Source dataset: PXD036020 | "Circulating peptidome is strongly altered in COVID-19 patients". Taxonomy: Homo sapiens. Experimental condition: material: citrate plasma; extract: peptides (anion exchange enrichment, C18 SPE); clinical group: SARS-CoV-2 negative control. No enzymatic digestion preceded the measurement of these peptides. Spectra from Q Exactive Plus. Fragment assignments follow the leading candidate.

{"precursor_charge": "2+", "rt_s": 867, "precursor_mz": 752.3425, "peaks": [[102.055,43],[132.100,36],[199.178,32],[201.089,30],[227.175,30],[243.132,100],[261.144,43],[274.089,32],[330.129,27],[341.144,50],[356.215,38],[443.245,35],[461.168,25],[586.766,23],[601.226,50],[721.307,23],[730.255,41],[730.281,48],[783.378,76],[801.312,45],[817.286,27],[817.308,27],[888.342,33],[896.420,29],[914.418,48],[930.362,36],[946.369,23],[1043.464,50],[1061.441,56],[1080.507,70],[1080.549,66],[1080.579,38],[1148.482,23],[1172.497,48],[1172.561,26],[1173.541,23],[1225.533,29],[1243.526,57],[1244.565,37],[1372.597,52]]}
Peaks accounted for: 132.100 -> y1 +L | 261.144 -> y2 +E | 721.307 -> y6 | 1061.441 -> y10 | 1148.482 -> y11 +S | 227.175 -> b2 +II | 356.215 -> b3 +E | 443.245 -> b4 +S | 783.378 -> b8 | 914.418 -> b9 +M | 1043.464 -> b10 +E | 1172.497 -> b11 +E | 1243.526 -> b12 +A | 1372.597 -> b13 +E | 243.132 -> y2-H2O | 946.369 -> y9-H2O | 896.420 -> b9-H2O | 1225.533 -> b12-H2O | 199.178 -> a2 | 330.129 -> internal EEA | 341.144 -> internal PGGE | 461.168 -> internal MEEA | 601.226 -> internal PGGEME | 102.055 -> imm. E
Putative IDs:
#1 IIESPGGEMEEAEL, probability 99%
Modifications: none | Molecular formula: C63H102N14O26S | Precursor error: -7.0 ppm | Bond coverage: 9 of 13 | Observed mass: 1502.670 Da | Order not fixed by the main ion series: P5-E8